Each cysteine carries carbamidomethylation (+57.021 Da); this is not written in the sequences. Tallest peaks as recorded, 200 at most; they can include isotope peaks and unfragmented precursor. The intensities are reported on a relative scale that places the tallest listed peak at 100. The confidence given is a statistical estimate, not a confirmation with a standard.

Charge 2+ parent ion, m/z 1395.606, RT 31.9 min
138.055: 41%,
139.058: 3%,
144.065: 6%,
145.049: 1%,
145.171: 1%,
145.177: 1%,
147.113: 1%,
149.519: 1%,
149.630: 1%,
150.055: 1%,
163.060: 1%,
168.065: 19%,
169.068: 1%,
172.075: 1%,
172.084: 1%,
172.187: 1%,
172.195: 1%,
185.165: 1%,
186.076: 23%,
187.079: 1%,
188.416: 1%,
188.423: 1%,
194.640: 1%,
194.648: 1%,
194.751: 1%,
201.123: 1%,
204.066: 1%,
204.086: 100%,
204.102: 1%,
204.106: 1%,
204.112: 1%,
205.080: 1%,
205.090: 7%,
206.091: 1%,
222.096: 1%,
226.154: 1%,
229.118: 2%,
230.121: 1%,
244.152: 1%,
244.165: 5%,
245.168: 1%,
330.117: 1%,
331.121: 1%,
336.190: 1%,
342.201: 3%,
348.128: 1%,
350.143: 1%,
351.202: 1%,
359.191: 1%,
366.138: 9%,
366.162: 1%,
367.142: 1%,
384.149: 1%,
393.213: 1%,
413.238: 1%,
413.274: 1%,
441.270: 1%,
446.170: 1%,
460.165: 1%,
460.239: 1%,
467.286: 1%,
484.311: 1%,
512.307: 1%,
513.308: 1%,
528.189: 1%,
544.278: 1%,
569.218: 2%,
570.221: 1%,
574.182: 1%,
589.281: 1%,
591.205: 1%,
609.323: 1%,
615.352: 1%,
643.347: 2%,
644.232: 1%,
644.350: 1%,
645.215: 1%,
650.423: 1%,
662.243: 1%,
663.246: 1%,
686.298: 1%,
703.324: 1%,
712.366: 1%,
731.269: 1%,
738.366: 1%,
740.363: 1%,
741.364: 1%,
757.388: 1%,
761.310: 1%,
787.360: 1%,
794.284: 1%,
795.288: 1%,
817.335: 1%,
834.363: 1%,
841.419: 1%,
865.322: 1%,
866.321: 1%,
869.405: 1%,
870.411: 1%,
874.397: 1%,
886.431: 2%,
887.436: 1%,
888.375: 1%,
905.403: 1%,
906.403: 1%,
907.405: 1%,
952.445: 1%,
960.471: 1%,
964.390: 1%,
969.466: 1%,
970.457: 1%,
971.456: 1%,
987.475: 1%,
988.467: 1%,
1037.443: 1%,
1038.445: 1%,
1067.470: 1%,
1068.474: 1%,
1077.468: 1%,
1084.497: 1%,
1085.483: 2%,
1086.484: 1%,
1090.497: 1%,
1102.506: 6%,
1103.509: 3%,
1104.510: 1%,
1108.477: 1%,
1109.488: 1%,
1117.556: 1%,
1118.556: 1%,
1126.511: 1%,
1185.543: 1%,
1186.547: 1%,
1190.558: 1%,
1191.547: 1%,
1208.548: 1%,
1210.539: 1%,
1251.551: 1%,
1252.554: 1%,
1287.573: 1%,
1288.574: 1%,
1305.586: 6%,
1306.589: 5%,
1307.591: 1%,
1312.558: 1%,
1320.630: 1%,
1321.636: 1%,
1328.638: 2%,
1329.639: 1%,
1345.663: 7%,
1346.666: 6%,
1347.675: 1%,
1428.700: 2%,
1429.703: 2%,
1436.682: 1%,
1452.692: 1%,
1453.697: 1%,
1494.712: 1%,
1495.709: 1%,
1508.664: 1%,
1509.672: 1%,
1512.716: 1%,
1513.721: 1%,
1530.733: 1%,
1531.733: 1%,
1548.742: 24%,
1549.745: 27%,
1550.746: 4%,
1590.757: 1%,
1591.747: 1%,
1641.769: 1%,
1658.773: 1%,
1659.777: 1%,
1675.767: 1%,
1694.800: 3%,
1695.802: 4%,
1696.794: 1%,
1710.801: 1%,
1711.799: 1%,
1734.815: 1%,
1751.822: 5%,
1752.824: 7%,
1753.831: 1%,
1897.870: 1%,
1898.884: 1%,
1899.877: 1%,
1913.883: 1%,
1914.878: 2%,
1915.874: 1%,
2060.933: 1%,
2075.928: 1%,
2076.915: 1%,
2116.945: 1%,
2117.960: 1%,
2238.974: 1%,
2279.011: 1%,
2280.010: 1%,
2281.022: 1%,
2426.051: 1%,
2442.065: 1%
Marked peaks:
| m/z | ion |
|---|---|
| 204.086 | oxonium HexNAc |
| 138.055 | oxonium HexNAc fragment |
| 1549.745 | Y1 isotope |
| 1548.742 | Y1 |
| 186.076 | oxonium HexNAc-H2O |
| 168.065 | oxonium HexNAc-2H2O |
| 366.138 | oxonium HexHexNAc |
| 1345.663 | Y0 |
| 1752.824 | Y2 isotope |
| 144.065 | oxonium HexNAc fragment |
| 1346.666 | Y0 isotope |
| 1102.506 | b10 |
| 244.165 | y2 |
| 1751.822 | Y2 |
| 1695.802 | Y1+Fuc isotope |
| 1550.746 | Y1 2nd isotope |
| 1103.509 | b10 isotope |
| 1694.800 | Y1+Fuc |
| 342.201 | b3 |
| 139.058 | oxonium HexNAc fragment isotope |
| 1085.483 | b10-NH3 |
| 643.347 | b6 |
| 1914.878 | Y3 isotope |
| 886.431 | b8 |
| 229.118 | b2 |
| 187.079 | oxonium HexNAc-H2O isotope |
| 512.307 | b5 |
| 367.142 | oxonium HexHexNAc isotope |
| 169.068 | oxonium HexNAc-2H2O isotope |
| 441.270 | b4 |
| 1913.883 | Y3 |
| 1086.484 | b10-NH3 isotope |
| 1753.831 | Y2 2nd isotope |
| 887.436 | b8 isotope |
| 1347.675 | Y0 2nd isotope |
| 644.350 | b6 isotope |
| 413.238 | internal-ELVA |
| 1696.794 | Y1+Fuc 2nd isotope |
| 226.154 | y2-H2O |
| 1104.510 | b10 2nd isotope |
| 1915.874 | Y3 2nd isotope |
| 413.274 | a4 |
| 460.165 | internal-NETD |
| 245.168 | y2 isotope |
| 484.311 | a5 |
| 513.308 | b5 isotope |
| 230.121 | b2 isotope |
| 615.352 | a6 |
| 446.170 | internal-AMNE |
Candidate: VELVAMN(+1444.53)ETDPK (0.90)
Chemical formula: C113H188N18O60S; Explained intensity: 78%; Backbone bonds with an ion: 7 of 11; From protein: Glutamate receptor ionotropic, NMDA 2B (Grin2b, Q01097); Protein's organism: Mus musculus; Observed mass: 2789.197 Da; Residues whose order the peaks leave open: V1-E2, N7-E8, T9-D10, P11-K12

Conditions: The sample comes from Mus musculus. The sample: genotype: PSD95-GFP knock-in, Cre in vGAT inhibitory neurons; neuron type: inhibitory; extract: GFP nanobody pull-down of PSD95 complexes. Cleavage enzyme: trypsin. Instrument: LTQ (fragmentation by HCD).